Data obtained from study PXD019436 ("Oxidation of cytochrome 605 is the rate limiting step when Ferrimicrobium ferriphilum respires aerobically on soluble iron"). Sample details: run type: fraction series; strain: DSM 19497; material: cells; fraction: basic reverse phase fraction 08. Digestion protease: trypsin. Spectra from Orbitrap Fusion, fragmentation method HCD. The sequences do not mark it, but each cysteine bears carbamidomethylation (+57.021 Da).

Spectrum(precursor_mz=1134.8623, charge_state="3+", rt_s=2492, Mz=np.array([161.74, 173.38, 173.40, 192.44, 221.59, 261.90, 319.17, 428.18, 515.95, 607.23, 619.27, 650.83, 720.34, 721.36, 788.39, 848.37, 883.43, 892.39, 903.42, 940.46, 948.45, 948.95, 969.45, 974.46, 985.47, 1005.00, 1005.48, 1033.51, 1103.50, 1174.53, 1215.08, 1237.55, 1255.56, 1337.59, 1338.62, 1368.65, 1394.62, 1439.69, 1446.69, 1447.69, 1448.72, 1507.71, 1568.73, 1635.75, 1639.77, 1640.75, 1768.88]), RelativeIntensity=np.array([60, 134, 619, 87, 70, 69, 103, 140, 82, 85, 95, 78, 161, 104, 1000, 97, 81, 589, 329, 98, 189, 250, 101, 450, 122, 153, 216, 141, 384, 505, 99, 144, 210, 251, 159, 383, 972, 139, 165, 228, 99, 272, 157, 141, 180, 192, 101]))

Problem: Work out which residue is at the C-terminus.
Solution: R (arginine).

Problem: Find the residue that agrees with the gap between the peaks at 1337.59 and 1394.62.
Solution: Observed 57.03, residue mass 57.02, matched to glycine (G).

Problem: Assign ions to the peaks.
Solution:
mz,ion
319.17,y3
619.27,b11-H2O++
720.34,b13++
788.39,y8
903.42,y9
948.45,b17++
948.95,b17++ iso1
974.46,y10
1005.00,b18++
1005.48,y29+++
1033.51,b19++
1103.50,y11
1174.53,y12
1215.08,b22++
1237.55,b11-H2O
1255.56,b11
1337.59,y13
1368.65,b12
1394.62,y14
1439.69,b13
1507.71,y15
1568.73,b14
1635.75,y16
1639.77,b15

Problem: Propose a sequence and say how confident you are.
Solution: MQEEHISLDTALAEAQQLGYAEADPSGDLSGR (prob. 0.99)